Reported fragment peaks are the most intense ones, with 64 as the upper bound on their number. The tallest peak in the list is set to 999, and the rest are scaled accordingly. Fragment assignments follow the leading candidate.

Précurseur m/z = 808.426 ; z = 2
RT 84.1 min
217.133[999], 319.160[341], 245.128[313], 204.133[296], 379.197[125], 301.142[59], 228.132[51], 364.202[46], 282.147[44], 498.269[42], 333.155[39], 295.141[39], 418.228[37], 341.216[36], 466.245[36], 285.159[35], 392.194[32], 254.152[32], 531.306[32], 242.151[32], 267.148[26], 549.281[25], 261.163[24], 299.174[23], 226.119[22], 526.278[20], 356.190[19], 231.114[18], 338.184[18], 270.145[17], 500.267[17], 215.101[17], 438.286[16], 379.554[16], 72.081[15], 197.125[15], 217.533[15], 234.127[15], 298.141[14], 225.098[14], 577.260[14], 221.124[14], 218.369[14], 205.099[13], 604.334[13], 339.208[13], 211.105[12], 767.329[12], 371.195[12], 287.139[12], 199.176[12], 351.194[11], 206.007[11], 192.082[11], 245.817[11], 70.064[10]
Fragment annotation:
204.13	y2
319.16	y3
418.23	y4
531.31	y5
282.15	b3
379.20	b4
254.15	a3
333.16	internal FGQ
341.22	internal VQL
356.19	internal QVQ
392.19	internal PFF
70.06	imm(P)
72.08	imm(V)
Proposed sequence: [Gln->pyro-Glu]-QGIPFFGQVQLVDGK
Reliability: strong
PTMs: cyclisation to pyroglutamate on the N-terminus | Elemental formula: C76H114N18O21 | Backbone bonds with an ion: 6 of 14 | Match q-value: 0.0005 | From protein: Alpha-2-macroglobulin (A2M, A0ABI7YCN6) | Measured neutral mass: 1614.837 Da | Order not fixed by the main ion series: Q1-I3, F5-Q10, G14-K15

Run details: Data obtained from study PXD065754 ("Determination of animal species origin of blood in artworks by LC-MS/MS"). Sample conditions: extract: tryptic peptide digest. Peptides were produced with trypsin as the protease. Instrument: timsTOF HT.